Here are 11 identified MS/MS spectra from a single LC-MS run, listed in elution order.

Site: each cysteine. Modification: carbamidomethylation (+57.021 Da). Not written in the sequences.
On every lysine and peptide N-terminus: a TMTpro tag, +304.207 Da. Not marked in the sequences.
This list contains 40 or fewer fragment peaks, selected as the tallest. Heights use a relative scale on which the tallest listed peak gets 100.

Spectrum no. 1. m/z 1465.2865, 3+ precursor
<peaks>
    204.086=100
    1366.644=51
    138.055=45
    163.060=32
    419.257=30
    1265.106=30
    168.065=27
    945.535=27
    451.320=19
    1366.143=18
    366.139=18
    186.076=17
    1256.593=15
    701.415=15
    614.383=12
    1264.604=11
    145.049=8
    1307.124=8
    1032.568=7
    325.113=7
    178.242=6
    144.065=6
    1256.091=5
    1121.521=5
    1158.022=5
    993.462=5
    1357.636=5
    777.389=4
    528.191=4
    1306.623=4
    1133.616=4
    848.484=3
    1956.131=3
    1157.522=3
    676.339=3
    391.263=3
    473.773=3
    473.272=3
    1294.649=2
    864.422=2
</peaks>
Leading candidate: NPCTSEQN(+1864.63)CTSPFSYK as its M+1 isotope (0.90)
Measured neutral mass: 4392.838 Da (M+1 peak)
Stretches of unproven order: P2-C3, N8-C9
Fragment assignments: y(1) = 451.32 | y(2) = 614.38 | y(3) = 701.42 | y(4) = 848.48 | y(5) = 945.54 | y(5) 2+ = 473.27 | y(6) = 1032.57 | y(7) = 1133.62 | b(1) = 419.26 | b(3) = 676.34 | b(4) = 777.39 | b(5) = 864.42 | b(6) = 993.46 | b(7) = 1121.52 | a(1) = 391.26 | ox HexNAc fragment = 138.06 | ox HexNAc fragment = 144.07 | ox HexNAc-2H2O = 168.07 | ox HexNAc-H2O = 186.08 | ox HexNAc = 204.09 | ox HexHexNAc = 366.14 | ox Hex2HexNAc = 528.19 | Y0 2+ = 1264.60 | Y1 2+ = 1366.14 | y(5) 2+ isotope = 473.77 | Y0 2+ isotope = 1265.11 | Y1 2+ isotope = 1366.64

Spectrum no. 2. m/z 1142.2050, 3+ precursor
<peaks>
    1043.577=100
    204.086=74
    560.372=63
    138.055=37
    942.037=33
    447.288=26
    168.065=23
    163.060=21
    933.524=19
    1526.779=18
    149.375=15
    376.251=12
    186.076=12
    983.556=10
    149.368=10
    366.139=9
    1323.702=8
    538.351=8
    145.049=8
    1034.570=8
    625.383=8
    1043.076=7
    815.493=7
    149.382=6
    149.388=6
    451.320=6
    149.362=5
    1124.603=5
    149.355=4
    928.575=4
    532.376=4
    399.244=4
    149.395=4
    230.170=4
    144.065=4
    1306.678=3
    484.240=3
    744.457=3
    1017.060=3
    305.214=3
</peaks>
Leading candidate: AAIPSALDTN(+1540.53)SSK as its M+1 isotope (0.90)
Measured neutral mass: 3423.593 Da (M+1 peak)
Stretches of unproven order: P4-S5, D8-N10
Fragment assignments: y(1) = 451.32 | y(2) = 538.35 | y(3) = 625.38 | y(10) = 1323.70 | b(1) = 376.25 | b(2) = 447.29 | b(3) = 560.37 | b(5) = 744.46 | b(6) = 815.49 | b(7) = 928.58 | y(10)-NH3 = 1306.68 | a(3) = 532.38 | ox HexNAc fragment = 138.06 | ox HexNAc fragment = 144.07 | ox HexNAc-2H2O = 168.07 | ox HexNAc-H2O = 186.08 | ox HexNAc = 204.09 | ox HexHexNAc = 366.14 | Y0 2+ = 942.04 | Y1 2+ = 1043.58 | PSALD internal = 484.24 | cleaved tag = 305.21

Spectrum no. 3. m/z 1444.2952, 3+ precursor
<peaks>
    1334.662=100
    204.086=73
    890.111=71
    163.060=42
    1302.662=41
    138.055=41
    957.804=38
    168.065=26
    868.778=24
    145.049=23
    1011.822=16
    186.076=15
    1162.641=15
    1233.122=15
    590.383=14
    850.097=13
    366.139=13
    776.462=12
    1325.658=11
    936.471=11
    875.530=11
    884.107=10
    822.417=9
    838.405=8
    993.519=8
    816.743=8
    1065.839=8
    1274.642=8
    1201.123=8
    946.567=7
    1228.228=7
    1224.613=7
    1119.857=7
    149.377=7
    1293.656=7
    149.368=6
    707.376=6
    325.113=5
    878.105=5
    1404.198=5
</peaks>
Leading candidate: TALWVATDHNM(+15.99)DN(+1864.63)TSTVLR as its M+1 isotope (0.90)
Measured neutral mass: 4329.864 Da (M+1 peak)
Stretches of unproven order: T1-L3, T7-D8, H9-N10, M11-D12, N13-R19
Fragment assignments: b(3) = 590.38 | b(4) = 776.46 | b(5) = 875.53 | b(6) = 946.57 | b(8) = 1162.64 | b(10) 2+ = 707.38 | b(12) 2+ = 838.41 | ox HexNAc fragment = 138.06 | ox HexNAc-2H2O = 168.07 | ox HexNAc-H2O = 186.08 | ox HexNAc = 204.09 | ox HexHexNAc = 366.14 | Y0 3+ = 822.42 | Y1 3+ = 890.11 | Y2 3+ = 957.80 | Y3 3+ = 1011.82 | Y4 3+ = 1065.84 | Y5 3+ = 1119.86 | Y0 2+ = 1233.12 | Y1 2+ = 1334.66

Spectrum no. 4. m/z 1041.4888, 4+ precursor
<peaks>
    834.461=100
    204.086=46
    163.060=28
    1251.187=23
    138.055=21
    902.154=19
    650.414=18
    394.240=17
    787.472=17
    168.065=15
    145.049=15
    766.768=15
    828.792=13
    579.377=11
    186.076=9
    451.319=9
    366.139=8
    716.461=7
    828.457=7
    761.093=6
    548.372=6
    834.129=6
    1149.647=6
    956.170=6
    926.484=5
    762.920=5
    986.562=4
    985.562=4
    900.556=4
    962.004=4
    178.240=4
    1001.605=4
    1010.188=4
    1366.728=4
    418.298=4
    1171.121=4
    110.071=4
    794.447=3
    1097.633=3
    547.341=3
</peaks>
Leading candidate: LEN(+1864.63)ITTGTYTIHAQK (0.90)
Measured neutral mass: 4161.926 Da
Stretches of unproven order: N3-I4, T5-Y9
Fragment assignments: y(1) = 451.32 | y(2) = 579.38 | y(3) = 650.41 | y(4) = 787.47 | y(4) 2+ = 394.24 | y(5) = 900.56 | y(6) = 1001.61 | y(11) 2+ = 762.92 | b(1) = 418.30 | b(2) = 547.34 | ox HexNAc fragment = 138.06 | ox HexNAc-2H2O = 168.07 | ox HexNAc-H2O = 186.08 | ox HexNAc = 204.09 | ox HexHexNAc = 366.14 | Y0 3+ = 766.77 | Y1 3+ = 834.46 | Y2 3+ = 902.15 | Y3 3+ = 956.17 | Y4 3+ = 1010.19 | Y0 2+ = 1149.65 | Y1 2+ = 1251.19 | imm H = 110.07

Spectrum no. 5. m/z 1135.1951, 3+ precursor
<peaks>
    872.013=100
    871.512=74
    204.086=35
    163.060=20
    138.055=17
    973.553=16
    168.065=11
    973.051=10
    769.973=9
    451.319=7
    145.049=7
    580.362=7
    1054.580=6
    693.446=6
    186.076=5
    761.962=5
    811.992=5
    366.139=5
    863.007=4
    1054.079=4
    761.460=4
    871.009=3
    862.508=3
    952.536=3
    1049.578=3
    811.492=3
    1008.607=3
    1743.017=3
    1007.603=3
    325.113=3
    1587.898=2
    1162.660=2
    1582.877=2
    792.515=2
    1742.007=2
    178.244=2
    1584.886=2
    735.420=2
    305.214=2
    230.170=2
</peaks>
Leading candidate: N(+1864.63)ISQVLEK (0.90)
Measured neutral mass: 3402.563 Da
Stretches of unproven order: N1-I2, S3-Q4
Fragment assignments: y(1) = 451.32 | y(2) = 580.36 | y(3) = 693.45 | y(4) = 792.52 | y(6) = 1007.60 | ox HexNAc fragment = 138.06 | ox HexNAc-2H2O = 168.07 | ox HexNAc-H2O = 186.08 | ox HexNAc = 204.09 | ox HexHexNAc = 366.14 | Y0 2+ = 769.97 | Y1 2+ = 871.51 | Y2 2+ = 973.05 | Y3 2+ = 1054.08 | Y1 = 1742.01 | cleaved tag = 305.21 | Y1 2+ isotope = 872.01 | Y2 2+ isotope = 973.55 | y(6) isotope = 1008.61 | Y3 2+ isotope = 1054.58 | Y1 isotope = 1743.02

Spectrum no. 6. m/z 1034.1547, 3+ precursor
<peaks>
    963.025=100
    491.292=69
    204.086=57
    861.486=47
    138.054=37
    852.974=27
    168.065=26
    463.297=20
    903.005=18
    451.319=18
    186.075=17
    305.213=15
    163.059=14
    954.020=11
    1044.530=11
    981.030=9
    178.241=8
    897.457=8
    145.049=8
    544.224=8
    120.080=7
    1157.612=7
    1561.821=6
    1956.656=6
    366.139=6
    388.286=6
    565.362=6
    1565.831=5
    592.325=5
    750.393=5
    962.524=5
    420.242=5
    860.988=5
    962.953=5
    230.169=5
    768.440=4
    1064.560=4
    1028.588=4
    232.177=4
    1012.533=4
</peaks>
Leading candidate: SAEGTFFIN(+1378.48)K (0.90)
Measured neutral mass: 3099.442 Da
Stretches of unproven order: S1-E3, G4-T5
Fragment assignments: y(1) = 451.32 | y(2) = 565.36 | b(3) = 592.33 | b(5) = 750.39 | b(6) = 897.46 | b(7) = 1044.53 | b(8) = 1157.61 | ox HexNAc fragment = 138.05 | ox HexNAc-2H2O = 168.07 | ox HexNAc-H2O = 186.08 | ox HexNAc = 204.09 | ox HexHexNAc = 366.14 | Y0 2+ = 861.49 | Y1 2+ = 963.03 | Y2 2+ = 1064.56 | imm F = 120.08 | cleaved tag = 305.21

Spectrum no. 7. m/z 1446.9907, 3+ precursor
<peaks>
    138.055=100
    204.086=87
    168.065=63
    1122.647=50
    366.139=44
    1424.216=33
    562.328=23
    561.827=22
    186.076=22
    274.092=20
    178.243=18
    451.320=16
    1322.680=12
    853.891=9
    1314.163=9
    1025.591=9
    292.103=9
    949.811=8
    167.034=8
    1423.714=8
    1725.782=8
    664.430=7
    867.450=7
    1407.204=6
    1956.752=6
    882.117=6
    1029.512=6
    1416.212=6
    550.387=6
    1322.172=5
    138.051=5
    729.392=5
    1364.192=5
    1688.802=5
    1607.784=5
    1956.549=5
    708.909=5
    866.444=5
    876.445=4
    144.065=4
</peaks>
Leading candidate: NYFHYNQSYPPTYNVK, glycosylated (about 1696 Da of glycan, composition uncertain) (0.90)
Measured neutral mass: 4337.950 Da
Fragment assignments: y(1) = 451.32 | y(2) = 550.39 | y(3) = 664.43 | y(6) = 1025.59 | y(7) = 1122.65 | y(7) 2+ = 561.83 | b(3) = 729.39 | b(4) = 866.44 | b(5) = 1029.51 | ox HexNAc fragment = 138.06 | ox HexNAc fragment = 144.07 | ox HexNAc-2H2O = 168.07 | ox HexNAc-H2O = 186.08 | ox HexNAc = 204.09 | ox HexHexNAc = 366.14 | Y0 2+ = 1322.17 | Y1 2+ = 1423.71 | y(7) 2+ isotope = 562.33 | Y0 2+ isotope = 1322.68

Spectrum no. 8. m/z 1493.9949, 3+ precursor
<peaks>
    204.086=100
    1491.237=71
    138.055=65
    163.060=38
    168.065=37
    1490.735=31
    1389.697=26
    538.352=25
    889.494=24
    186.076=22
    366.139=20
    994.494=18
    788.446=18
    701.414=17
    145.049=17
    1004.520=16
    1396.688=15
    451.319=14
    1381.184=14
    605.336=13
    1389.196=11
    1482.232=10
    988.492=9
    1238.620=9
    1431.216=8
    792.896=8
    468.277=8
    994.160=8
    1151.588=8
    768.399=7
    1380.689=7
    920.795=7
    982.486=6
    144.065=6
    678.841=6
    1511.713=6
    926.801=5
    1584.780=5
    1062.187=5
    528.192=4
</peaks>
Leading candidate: YHYN(+1702.58)GTLLDGTSFDTSYSK (0.90)
Measured neutral mass: 4478.963 Da
Stretches of unproven order: N4-L8, G10-T11
Fragment assignments: y(1) = 451.32 | y(2) = 538.35 | y(3) = 701.41 | y(4) = 788.45 | y(5) = 889.49 | y(6) = 1004.52 | y(7) = 1151.59 | y(8) = 1238.62 | y(10) = 1396.69 | y(11) = 1511.71 | b(1) = 468.28 | b(2) = 605.34 | b(3) = 768.40 | ox HexNAc fragment = 138.06 | ox HexNAc fragment = 144.07 | ox HexNAc-2H2O = 168.07 | ox HexNAc-H2O = 186.08 | ox HexNAc = 204.09 | ox HexHexNAc = 366.14 | ox Hex2HexNAc = 528.19 | Y1 3+ = 994.16 | Y0 2+ = 1389.20 | Y1 2+ = 1490.74 | Y1 3+ isotope = 994.49 | Y0 2+ isotope = 1389.70 | Y1 2+ isotope = 1491.24

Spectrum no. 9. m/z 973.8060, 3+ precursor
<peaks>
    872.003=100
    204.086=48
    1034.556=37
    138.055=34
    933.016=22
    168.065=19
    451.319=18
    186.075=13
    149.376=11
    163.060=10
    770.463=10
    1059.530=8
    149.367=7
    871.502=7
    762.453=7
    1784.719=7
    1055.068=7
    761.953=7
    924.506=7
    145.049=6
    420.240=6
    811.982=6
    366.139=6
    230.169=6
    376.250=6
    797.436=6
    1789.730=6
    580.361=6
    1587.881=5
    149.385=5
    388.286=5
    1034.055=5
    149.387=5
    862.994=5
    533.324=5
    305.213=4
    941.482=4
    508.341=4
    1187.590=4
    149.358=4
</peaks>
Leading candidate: DIYTFDGALN(+1054.37)K (0.90)
Measured neutral mass: 2918.396 Da
Stretches of unproven order: Y3-T4, F5-D6, G7-A8, L9-N10
Fragment assignments: y(1) = 451.32 | b(1) = 420.24 | b(2) = 533.32 | b(4) = 797.44 | b(6) = 1059.53 | b(8) = 1187.59 | ox HexNAc fragment = 138.06 | ox HexNAc-2H2O = 168.07 | ox HexNAc-H2O = 186.08 | ox HexNAc = 204.09 | ox HexHexNAc = 366.14 | Y0 2+ = 933.02 | Y1 2+ = 1034.56 | cleaved tag = 305.21

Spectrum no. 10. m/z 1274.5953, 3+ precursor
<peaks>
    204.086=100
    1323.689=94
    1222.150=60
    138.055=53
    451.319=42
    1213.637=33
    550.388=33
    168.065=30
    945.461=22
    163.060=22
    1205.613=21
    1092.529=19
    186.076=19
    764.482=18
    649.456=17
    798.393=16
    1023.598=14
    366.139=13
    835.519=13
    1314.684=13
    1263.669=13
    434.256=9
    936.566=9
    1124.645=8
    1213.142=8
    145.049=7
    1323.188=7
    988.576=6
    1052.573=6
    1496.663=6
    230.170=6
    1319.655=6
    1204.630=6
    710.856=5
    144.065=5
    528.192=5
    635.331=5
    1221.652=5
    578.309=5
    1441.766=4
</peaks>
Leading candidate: EGSGYFFLN(+1378.48)TSTADVVK (0.90)
Measured neutral mass: 3820.764 Da
Stretches of unproven order: G2-S3
Fragment assignments: y(1) = 451.32 | y(2) = 550.39 | y(3) = 649.46 | y(4) = 764.48 | y(5) = 835.52 | y(6) = 936.57 | y(7) = 1023.60 | y(8) = 1124.65 | b(1) = 434.26 | b(3) = 578.31 | b(4) = 635.33 | b(5) = 798.39 | b(6) = 945.46 | b(7) = 1092.53 | b(8) = 1205.61 | b(9) = 1319.66 | y(9)-NH3 = 1221.65 | ox HexNAc fragment = 138.06 | ox HexNAc fragment = 144.07 | ox HexNAc-2H2O = 168.07 | ox HexNAc-H2O = 186.08 | ox HexNAc = 204.09 | ox HexHexNAc = 366.14 | ox Hex2HexNAc = 528.19 | Y0 2+ = 1222.15 | Y1 2+ = 1323.69

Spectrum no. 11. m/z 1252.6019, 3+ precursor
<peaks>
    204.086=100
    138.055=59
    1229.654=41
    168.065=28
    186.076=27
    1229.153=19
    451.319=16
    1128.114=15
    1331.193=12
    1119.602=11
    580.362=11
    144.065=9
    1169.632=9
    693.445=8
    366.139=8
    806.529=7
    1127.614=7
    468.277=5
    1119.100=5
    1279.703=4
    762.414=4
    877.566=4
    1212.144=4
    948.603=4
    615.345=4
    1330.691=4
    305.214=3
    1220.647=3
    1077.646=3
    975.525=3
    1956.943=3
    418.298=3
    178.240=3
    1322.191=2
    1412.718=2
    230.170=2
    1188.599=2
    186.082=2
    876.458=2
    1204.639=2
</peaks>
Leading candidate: YFFN(+1501.56)VSDEAALLEK (0.90)
Measured neutral mass: 3754.784 Da
Stretches of unproven order: S6-D7
Fragment assignments: y(1) = 451.32 | y(2) = 580.36 | y(3) = 693.45 | y(4) = 806.53 | y(5) = 877.57 | y(6) = 948.60 | y(7) = 1077.65 | y(9) = 1279.70 | b(1) = 468.28 | b(2) = 615.35 | b(3) = 762.41 | b(4) = 876.46 | b(5) = 975.53 | ox HexNAc fragment = 138.06 | ox HexNAc fragment = 144.07 | ox HexNAc-2H2O = 168.07 | ox HexNAc-H2O = 186.08 | ox HexNAc = 204.09 | ox HexHexNAc = 366.14 | Y0 2+ = 1127.61 | Y1 2+ = 1229.15 | Y2 2+ = 1330.69 | cleaved tag = 305.21 | Y0 2+ isotope = 1128.11 | Y1 2+ isotope = 1229.65

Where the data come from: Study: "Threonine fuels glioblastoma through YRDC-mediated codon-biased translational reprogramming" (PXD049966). Species of origin: Homo sapiens. Experimental condition: strain: GSC456; material: glioblastoma stem cells; health: glioblastoma; fraction: 04. The proteins were cleaved with trypsin. Acquisition: HCD on Orbitrap Fusion Lumos.